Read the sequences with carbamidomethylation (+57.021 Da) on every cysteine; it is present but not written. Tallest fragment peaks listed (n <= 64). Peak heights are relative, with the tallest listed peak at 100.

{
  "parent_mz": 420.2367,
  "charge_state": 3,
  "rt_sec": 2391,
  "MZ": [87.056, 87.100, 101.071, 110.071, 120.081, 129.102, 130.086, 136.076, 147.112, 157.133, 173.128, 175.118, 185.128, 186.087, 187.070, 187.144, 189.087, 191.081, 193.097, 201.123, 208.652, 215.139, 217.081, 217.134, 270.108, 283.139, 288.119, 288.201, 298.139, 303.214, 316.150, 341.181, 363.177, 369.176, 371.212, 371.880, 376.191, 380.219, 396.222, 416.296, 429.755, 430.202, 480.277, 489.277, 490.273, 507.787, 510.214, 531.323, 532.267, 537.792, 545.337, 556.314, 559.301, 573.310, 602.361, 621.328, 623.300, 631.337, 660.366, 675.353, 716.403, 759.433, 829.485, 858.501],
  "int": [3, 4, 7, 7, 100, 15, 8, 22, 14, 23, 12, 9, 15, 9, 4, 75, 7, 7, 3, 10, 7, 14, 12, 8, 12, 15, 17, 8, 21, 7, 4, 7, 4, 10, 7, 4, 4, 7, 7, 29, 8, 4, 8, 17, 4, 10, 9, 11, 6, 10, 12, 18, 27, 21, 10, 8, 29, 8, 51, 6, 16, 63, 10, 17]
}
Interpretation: IADTVVDEIRK [secure, 99%]
Modifications: none; Formula: C54H95N15O19; Monoisotopic mass: 1257.6929 Da; Error: -3.6 ppm; Backbone bonds with an ion: 10 of 10; Protein match: Peroxisomal multifunctional enzyme type 2 (100123018, A0A7M7G8S9); Species: Nasonia vitripennis; Measured neutral mass: 1257.688 Da; Order taken from the database: none
Assigned peaks:
147.112 y1
303.214 y2
416.296 y3
208.652 y3^2
545.337 y4
660.366 y5
759.433 y6
380.219 y6^2
858.501 y7
429.755 y7^2
480.277 y8^2
537.792 y9^2
573.310 y10^2
185.128 b2
129.102 y1-H2O
130.086 y1-NH3
371.212 y6-H2O^2
157.133 a2
270.108 int. ADT-H2O
288.119 int. ADT
298.139 int. DTV-H2O
316.150 int. DTV
Likely co-fragmented peptide: FPGQLNADLRK/3 at m/z 420.23, with y4 531.323, y5 602.361, y6 716.403, y7 829.485

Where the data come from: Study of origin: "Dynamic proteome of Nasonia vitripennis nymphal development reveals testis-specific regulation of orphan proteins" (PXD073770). Source organism: Nasonia vitripennis. Tissues crushed in liquid nitrogen, lysed in PBS with 0.1% SDS and protease inhibitors; 15 µg short-run SDS-PAGE, single band in-gel reduced, alkylated, trypsin-digested; label-free nanoLC-MS/MS on Q Exactive HF. The proteins had been digested by trypsin. The instrument was Q Exactive HF.